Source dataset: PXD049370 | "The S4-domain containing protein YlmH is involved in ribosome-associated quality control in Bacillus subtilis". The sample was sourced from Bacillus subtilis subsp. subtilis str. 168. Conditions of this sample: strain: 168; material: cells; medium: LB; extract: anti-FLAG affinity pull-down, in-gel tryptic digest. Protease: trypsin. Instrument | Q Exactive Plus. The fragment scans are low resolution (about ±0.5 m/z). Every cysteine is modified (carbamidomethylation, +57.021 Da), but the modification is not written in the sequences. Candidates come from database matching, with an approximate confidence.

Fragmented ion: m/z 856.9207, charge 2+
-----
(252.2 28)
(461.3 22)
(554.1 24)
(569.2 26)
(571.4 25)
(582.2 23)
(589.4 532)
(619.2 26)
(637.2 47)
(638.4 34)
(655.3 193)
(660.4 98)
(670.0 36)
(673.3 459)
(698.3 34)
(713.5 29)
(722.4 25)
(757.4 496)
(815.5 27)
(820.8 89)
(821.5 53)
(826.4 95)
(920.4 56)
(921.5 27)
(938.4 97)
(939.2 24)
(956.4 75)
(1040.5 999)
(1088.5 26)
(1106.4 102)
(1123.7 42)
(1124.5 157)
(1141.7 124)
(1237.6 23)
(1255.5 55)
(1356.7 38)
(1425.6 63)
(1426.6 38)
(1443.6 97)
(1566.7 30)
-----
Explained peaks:
  589.4 y5
  660.4 y6
  757.4 y7
  1040.5 y10
  1141.7 y11
  1255.5 y12
  1356.7 y13
  1443.6 y14
  722.4 y14^2
  673.3 b6
  956.4 b9
  1124.5 b11
  1566.7 b15
  826.4 y8-H2O
  1123.7 y11-H2O
  1237.6 y12-H2O
  670.0 y13-H2O^2
  1425.6 y14-H2O
  713.5 y14-H2O^2
  252.2 b2-H2O
  554.1 b5-H2O
  655.3 b6-H2O
  938.4 b9-H2O
  1106.4 b11-H2O
  939.2 b9-H2O 13C
Interpretation: (+42.01)-VQSTNTPVSPAPSEEK
Estimated confidence: fairly confident
Bond coverage: 9 of 15
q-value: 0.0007
Protein match: Ribonuclease R (rnr, O32231)
Location: 736-751
Residues whose order the peaks leave open: V1-Q2, P7-S9, P12-E15